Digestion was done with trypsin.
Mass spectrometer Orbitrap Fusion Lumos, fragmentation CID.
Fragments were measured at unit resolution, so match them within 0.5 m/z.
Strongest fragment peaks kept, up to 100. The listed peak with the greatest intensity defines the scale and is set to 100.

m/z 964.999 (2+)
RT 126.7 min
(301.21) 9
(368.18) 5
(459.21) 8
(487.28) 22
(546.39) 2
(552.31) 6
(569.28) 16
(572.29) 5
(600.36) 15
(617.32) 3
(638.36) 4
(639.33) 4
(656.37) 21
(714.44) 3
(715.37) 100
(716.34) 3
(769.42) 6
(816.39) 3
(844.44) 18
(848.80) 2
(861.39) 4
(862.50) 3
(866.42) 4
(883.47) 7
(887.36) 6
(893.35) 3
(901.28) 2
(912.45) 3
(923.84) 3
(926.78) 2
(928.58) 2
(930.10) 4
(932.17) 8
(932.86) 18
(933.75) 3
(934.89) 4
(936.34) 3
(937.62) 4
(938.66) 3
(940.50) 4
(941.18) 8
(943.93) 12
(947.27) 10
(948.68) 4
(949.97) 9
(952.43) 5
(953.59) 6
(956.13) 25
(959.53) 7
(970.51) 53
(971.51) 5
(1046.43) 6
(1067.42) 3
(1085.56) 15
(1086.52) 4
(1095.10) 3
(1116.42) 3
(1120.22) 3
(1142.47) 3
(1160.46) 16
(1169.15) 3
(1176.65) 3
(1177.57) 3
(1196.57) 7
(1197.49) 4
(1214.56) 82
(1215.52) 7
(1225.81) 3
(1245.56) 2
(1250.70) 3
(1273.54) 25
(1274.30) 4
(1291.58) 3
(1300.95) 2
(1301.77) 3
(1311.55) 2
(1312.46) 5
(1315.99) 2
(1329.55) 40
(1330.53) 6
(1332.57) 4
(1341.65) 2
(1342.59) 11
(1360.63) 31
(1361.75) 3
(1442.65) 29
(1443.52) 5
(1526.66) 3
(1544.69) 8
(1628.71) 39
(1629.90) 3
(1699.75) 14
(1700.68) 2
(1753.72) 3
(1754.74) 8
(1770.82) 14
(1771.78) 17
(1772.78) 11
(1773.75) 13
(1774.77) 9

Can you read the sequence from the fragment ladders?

Charge 2+ and m/z 964.999 put the neutral mass of the precursor at 1927.983 Da.

The y series is read from the C-terminus and starts from water plus a proton (19.018):
y? 569.28: +550.26 = an unassigned stretch
y? 656.37: +87.09 = S
y? 769.42: +113.05 = L/I
y? 883.47: +114.05 = N
y? 970.51: +87.04 = S
y? 1085.56: +115.05 = D
y? 1214.56: +129.00 = E
y? 1329.55: +114.99 = D
y? 1442.65: +113.10 = L/I
y? 1628.71: +186.06 = W
The last y ion falls 300.28 short of MH+, which corresponds to A with the terminal +229.16

Beginning at a proton (1.007), read the b ions from the N-terminus:
b1 301.21: +300.20 = A with the terminal +229.16
b2 487.28: +186.07 = W
b3 600.36: +113.08 = L/I
b4 715.37: +115.01 = D
b5 844.44: +129.07 = E
b6 959.53: +115.09 = D
b7 1046.43: +86.90 = S
b8 1160.46: +114.03 = N
b9 1273.54: +113.08 = L/I
b10 1360.63: +87.09 = S
b12 1544.69: +184.06 = maybe A + L/I, or P + S; order not shown
b14 1754.74: +210.05 = maybe L/I + P; order not shown
What remains between the final b ion and the whole peptide (MH+, less water)? 156.24 = R

Putting the steps together: [+229.1629]-AWLDEDSNLS(184.06 Da)(210.05 Da)R. This is not a full sequence. Any L could be I.

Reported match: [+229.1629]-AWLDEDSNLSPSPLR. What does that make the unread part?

184.06 Da is PS, whose residues add up to 184.085.
210.05 Da is PL, whose residues add up to 210.137.
Total: 1927.984 Da calculated, 1927.983 Da from the precursor.

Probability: 0.99
Identified fragments:
569.28	y5
656.37	y6
769.42	y7
883.47	y8
970.51	y9
1085.56	y10
1214.56	y11
1329.55	y12
1442.65	y13
1628.71	y14
301.21	b1
487.28	b2
600.36	b3
715.37	b4
844.44	b5
959.53	b6
1046.43	b7
1160.46	b8
1273.54	b9
1360.63	b10
1544.69	b12
1754.74	b14
368.18	y3-NH3
552.31	y5-NH3
638.36	y6-H2O
866.42	y8-NH3
952.43	y9-H2O
1067.42	y10-H2O
1196.57	y11-H2O
1311.55	y12-H2O
1142.47	b8-H2O
1342.59	b10-H2O
1526.66	b12-H2O
459.21	a2
572.29	a3
816.39	a5
1245.56	a9
956.13	prec-H2O++
716.34	b4 M+1
971.51	y9 M+1
1086.52	y10 M+1
1215.52	y11 M+1
1330.53	y12 M+1
1361.75	b10 M+1
1443.52	y13 M+1
1629.90	y14 M+1